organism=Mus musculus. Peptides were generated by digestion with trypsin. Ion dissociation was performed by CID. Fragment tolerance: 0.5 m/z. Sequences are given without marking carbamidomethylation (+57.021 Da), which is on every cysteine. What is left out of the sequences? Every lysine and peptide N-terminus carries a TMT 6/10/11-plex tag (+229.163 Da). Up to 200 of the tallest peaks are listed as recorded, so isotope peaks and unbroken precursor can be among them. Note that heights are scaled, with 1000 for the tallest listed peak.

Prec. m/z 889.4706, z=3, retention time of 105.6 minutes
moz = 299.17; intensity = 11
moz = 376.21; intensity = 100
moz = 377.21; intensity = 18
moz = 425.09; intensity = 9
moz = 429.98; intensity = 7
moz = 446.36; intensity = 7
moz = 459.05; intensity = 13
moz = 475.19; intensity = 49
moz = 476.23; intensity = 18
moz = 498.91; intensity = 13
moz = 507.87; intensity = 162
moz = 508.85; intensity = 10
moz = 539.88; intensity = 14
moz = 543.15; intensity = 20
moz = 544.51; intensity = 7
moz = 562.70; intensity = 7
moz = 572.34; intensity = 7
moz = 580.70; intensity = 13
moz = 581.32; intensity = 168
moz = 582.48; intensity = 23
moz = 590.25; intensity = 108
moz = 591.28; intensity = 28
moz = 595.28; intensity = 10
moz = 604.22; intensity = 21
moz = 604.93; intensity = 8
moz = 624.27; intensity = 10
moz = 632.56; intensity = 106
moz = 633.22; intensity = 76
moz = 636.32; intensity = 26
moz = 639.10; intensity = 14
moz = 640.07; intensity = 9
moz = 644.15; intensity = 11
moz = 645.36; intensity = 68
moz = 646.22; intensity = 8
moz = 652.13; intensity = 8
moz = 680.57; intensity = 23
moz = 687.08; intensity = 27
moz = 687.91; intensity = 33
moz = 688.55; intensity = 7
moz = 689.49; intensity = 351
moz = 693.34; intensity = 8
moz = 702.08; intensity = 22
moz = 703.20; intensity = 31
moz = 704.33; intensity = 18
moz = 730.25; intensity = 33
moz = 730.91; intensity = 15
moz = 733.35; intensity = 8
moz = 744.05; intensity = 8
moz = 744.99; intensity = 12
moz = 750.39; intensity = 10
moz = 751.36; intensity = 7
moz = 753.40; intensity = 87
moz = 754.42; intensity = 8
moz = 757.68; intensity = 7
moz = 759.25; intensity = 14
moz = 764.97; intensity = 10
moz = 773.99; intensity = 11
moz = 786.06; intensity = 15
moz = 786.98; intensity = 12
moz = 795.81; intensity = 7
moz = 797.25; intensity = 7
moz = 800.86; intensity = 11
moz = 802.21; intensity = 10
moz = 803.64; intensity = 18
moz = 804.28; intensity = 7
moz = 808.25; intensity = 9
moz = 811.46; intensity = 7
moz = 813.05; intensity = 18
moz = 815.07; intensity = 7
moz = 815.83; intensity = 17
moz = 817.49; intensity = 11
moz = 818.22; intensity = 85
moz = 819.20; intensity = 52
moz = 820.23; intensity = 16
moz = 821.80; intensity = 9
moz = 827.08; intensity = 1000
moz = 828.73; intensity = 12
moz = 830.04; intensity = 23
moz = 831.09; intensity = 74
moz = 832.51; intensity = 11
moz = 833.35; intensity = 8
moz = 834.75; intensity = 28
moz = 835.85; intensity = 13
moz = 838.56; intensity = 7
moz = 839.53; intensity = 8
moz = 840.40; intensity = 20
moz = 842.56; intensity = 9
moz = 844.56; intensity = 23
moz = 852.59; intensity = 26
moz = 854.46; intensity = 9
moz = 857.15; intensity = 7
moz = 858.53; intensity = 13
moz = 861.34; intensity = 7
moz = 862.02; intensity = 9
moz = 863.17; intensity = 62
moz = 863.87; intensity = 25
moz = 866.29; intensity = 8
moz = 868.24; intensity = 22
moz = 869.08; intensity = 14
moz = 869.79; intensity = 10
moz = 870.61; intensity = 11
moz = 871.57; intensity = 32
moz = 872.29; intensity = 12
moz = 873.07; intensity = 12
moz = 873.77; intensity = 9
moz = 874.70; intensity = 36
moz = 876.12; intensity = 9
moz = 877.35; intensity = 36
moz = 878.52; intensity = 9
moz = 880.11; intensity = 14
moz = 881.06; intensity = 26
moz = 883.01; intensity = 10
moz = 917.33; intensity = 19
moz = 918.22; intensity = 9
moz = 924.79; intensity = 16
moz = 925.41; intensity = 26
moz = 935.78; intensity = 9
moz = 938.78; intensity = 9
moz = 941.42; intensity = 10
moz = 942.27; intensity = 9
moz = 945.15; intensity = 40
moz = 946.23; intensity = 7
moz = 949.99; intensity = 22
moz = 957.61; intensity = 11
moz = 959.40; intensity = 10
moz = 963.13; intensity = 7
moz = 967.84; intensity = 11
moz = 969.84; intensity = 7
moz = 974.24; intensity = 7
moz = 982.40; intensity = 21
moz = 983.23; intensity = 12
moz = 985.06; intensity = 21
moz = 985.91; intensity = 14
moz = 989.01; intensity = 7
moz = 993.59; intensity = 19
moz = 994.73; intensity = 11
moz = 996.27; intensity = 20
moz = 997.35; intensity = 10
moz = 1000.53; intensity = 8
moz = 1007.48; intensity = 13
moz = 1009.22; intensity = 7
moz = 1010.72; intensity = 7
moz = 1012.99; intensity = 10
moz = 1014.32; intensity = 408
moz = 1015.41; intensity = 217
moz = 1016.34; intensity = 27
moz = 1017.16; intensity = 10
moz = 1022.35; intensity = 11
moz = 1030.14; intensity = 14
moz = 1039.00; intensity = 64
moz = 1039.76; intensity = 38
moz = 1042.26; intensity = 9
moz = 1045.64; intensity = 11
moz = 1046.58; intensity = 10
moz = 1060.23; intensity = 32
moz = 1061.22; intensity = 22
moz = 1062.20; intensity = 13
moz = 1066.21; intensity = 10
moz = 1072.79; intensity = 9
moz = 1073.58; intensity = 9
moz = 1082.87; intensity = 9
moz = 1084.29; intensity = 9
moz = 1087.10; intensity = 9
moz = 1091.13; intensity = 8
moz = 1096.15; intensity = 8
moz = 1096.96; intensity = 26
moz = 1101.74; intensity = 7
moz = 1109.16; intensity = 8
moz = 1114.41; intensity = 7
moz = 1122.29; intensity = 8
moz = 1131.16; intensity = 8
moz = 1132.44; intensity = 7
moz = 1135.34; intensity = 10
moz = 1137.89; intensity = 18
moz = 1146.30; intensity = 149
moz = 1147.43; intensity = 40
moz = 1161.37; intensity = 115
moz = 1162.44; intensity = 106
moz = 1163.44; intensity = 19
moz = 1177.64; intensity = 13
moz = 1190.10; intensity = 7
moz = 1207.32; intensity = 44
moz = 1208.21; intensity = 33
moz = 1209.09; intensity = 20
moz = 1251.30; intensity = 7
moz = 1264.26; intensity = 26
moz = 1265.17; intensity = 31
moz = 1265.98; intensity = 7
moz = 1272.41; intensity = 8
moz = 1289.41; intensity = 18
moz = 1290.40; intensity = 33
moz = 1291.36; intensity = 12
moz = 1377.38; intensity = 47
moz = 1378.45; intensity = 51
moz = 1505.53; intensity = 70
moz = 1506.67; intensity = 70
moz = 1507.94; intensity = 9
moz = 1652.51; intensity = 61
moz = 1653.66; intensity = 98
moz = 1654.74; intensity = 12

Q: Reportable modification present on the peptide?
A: None to report.

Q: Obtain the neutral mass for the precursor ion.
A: 2665.390 Da, i.e. (m/z − 1.00728) × 3.

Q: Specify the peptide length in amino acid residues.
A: Length: 20 residues.

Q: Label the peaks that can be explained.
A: y1 376.21 | y2 475.19 | y3 590.25 | y4 703.20 | y5 818.22 | y7 1014.32 | y7²⁺ 507.87 | y8 1161.37 | y8²⁺ 581.32 | y9²⁺ 645.36 | y11²⁺ 730.25 | b6 830.04 | b7 945.15 | b8 1060.23 | b9 1207.32 | b10 1264.26 | b10²⁺ 632.56 | b11 1377.38 | b11²⁺ 689.49 | b12 1505.53 | b12²⁺ 753.40 | b13 1652.51 | b13²⁺ 827.08 | b16²⁺ 982.40 | b17²⁺ 1039.00 | b19²⁺ 1146.30 | y7-H2O 996.27 | y1+i 377.21 | y2+i 476.23 | y3+i 591.28 | y5+i 819.20 | b7+i 946.23 | y7-H2O+i 997.35 | y7+i 1015.41 | b8+i 1061.22 | y8+i 1162.44 | b9+i 1208.21 | b11+i 1378.45 | b12+i 1506.67

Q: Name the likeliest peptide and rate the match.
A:
1. EALTDADDFGLQFPVDLDVK	99%

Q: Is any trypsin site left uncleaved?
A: There are none.

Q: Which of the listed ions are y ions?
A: y1, y2, y3, y4, y5, y7, y8, y9 and y11.